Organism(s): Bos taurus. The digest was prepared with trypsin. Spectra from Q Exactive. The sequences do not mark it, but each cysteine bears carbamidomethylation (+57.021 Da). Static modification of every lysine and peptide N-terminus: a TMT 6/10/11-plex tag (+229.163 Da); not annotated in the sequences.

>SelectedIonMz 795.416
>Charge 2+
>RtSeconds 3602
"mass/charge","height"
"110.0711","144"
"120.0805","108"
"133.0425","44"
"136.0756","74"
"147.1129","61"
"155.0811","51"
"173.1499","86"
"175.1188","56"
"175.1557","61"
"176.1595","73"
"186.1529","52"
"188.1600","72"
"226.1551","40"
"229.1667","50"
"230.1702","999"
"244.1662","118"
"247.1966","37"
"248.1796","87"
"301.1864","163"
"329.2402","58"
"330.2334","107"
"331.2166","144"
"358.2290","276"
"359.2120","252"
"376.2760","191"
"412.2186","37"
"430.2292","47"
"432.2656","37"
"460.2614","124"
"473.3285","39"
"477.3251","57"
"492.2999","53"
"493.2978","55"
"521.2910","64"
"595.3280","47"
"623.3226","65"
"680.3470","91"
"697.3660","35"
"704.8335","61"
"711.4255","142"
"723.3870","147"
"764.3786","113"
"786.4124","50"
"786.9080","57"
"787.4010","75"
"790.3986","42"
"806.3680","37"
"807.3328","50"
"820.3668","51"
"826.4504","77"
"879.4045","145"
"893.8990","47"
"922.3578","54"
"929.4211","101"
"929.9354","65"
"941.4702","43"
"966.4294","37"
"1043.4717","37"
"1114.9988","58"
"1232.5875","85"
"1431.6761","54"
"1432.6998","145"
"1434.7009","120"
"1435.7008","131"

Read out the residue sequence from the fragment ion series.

The uncharged mass of the precursor at m/z 795.416 (2+) is 1588.817 Da.

From a start of water plus a proton (19.018), the y ions read from the C-terminal end:
y1 376.2760: +357.2582 = K(+229.16)
y2 477.3251: +101.0491 = T
y4 711.4255: +234.1004 = possibly A + Y, or F + S, or H + P
y5 826.4504: +115.0249 = D
y6 941.4702: +115.0198 = D
y8 1232.5875: +291.1173 = possibly Q + Y
What remains between the final y ion and the whole peptide (MH+)? 357.24 = Q with the terminal +229.16

b ladder as read from the N-terminus, with a proton (1.007) as the base:
b1 358.2290: +357.2217 = Q with the terminal +229.16
b2 521.2910: +163.0620 = Y
b4 764.3786: +243.0876 = possibly D + Q, or E + N, or G + W
b5 879.4045: +115.0259 = D
b6 966.4294: +87.0249 = S
Final b -> MH+ less water: 605.38 = a stretch of undetermined residues

From b 521.2910, y 941.4702 and the neutral mass: 128.07 = Q
From b 966.4294, y 477.3251 and the neutral mass: 147.08 = F

The peptide in the match is QYQDDSFTK, at 1588.814 Da by calculation.

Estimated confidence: 99%
What each peak is: immonium F = 120.0805, immonium Y = 136.0756, intact tag = 230.1702, a1 = 330.2334, b1 = 358.2290, y1 = 376.2760, y2 = 477.3251, a2 = 493.2978, b2 = 521.2910, y4 = 711.4255, b4 = 764.3786, parent-H2O^2 = 786.4124, parent-NH3^2 = 786.9080, y5 = 826.4504, b5 = 879.4045, y6 = 941.4702, b6 = 966.4294, y8 = 1232.5875